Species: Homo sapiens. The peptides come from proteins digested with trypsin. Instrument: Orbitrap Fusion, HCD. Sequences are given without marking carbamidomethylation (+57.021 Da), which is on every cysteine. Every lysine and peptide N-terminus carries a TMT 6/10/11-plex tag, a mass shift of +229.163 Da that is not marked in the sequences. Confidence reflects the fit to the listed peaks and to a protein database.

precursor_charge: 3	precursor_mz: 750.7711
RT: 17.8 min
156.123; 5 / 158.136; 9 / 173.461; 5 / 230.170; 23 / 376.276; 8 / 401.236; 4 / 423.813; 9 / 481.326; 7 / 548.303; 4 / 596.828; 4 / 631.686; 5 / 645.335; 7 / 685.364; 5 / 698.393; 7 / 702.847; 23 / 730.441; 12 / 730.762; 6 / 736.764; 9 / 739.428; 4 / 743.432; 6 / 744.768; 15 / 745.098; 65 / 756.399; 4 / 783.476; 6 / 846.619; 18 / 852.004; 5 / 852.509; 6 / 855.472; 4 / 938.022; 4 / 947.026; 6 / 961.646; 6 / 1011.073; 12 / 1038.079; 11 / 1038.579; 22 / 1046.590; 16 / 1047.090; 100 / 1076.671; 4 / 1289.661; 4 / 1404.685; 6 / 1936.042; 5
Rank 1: GNFHAVYRDDLKK
ID confidence: 0.99
Monoisotopic mass: 2249.2889 Da | Matched intensity: 49% | Organism: Homo sapiens | Residues the ladder does not order: G1-N2, Y7-R8, L11-K12
Matched peaks: 745.098 -> precursor-NH3+++ | 230.170 -> tag ion | 702.847 -> b10++ | 846.619 -> y3 | 744.768 -> precursor-H2O+++ | 423.813 -> y3++ | 376.276 -> y1 | 645.335 -> b9++ | 481.326 -> y4++ | 961.646 -> y4 | 852.509 -> y10++ iso1 | 783.476 -> y9++ | 1404.685 -> b10 | 852.004 -> y10++ | 685.364 -> b4 | 548.303 -> b3 | 401.236 -> b2 | 938.022 -> b12++ | 1289.661 -> b9 | 1076.671 -> y5 | 855.472 -> b6 | 756.399 -> b5